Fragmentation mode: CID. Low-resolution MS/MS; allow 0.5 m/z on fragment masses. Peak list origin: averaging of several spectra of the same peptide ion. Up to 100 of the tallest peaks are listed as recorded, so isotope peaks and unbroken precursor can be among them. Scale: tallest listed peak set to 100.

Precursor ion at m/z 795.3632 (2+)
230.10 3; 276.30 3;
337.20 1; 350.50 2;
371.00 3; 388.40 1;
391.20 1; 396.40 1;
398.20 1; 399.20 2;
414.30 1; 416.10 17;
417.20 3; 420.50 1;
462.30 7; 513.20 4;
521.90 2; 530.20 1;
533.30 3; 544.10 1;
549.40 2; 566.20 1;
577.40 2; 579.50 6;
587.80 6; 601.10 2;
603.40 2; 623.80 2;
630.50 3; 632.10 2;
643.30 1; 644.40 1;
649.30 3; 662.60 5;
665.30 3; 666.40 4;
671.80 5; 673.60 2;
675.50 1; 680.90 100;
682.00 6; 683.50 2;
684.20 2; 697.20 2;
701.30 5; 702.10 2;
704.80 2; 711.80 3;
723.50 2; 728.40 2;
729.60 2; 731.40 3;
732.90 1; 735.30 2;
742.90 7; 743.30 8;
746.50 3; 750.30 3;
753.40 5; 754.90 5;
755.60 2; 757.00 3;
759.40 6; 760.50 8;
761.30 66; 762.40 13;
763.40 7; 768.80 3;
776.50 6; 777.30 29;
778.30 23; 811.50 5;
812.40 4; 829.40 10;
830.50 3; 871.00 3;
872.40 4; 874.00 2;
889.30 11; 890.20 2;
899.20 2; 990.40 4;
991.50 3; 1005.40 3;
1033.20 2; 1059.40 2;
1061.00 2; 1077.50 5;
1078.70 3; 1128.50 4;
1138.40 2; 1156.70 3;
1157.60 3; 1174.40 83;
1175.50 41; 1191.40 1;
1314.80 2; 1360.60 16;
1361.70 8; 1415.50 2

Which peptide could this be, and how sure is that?
1) TQWPSTQPSDGETR (99%)

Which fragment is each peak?
230.10,b2
276.30,y2
416.10,b3
417.20,b3+i
462.30,y4
513.20,b4
577.40,y5
587.80,y11²⁺
680.90,y12²⁺
701.30,b6
743.30,y7-H2O
761.30,y7
762.40,y7+i
829.40,b7
830.50,b7+i
872.40,y8-NH3
889.30,y8
890.20,y8+i
990.40,y9
991.50,y9+i
1077.50,y10
1078.70,y10+i
1128.50,b10
1174.40,y11
1175.50,y11+i
1360.60,y12
1361.70,y12+i

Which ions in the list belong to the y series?
y2, y4, y5, y7, y8, y9, y10, y11 and y12.

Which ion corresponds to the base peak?
mz=680.90; ion=y12²⁺; description=the last 12 residues (WPSTQPSDGETR), charge 2+

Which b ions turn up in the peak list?
b2, b3, b4, b6, b7 and b10.